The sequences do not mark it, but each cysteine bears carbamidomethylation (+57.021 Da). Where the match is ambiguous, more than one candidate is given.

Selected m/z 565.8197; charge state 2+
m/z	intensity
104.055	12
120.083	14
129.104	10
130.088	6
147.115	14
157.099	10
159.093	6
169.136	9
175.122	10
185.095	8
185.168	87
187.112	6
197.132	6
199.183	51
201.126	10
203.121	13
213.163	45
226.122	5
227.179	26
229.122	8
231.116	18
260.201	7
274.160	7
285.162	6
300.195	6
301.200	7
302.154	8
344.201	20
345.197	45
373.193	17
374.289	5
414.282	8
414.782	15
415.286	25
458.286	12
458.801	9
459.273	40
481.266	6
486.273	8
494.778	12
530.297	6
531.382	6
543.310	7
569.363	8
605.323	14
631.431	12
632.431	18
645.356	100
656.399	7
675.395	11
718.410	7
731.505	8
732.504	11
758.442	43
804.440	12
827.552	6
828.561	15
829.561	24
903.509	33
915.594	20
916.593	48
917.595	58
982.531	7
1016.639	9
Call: AAT(-18.01)FIWGAGVR (high)
Modified residues: dehydration on T3
Error: +19.1 ppm
Explained intensity: 31%
Cleavages seen: 7 of 10
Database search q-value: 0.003
Measured neutral mass: 1129.625 Da
Peaks accounted for: 120.08 (immonium F), 159.09 (immonium W), 175.12 (y(1)), 226.12 (b(3)), 285.16 (int. GAGV), 302.15 (int. AT(-18.01)F), 344.20 (int. T(-18.01)FI), 345.20 (a(4)), 373.19 (b(4)), 458.29 (a(5)), 459.27 (y(5)), 486.27 (b(5)), 494.78 (y(9) 2+), 530.30 (y(10) 2+), 645.36 (y(6)), 758.44 (y(7))

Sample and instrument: Sample conditions: material: bacterial cells; medium: meat simulation medium; time: exponential growth phase. Protease used: trypsin. Spectra from Q Exactive HF-X, fragmentation method HCD.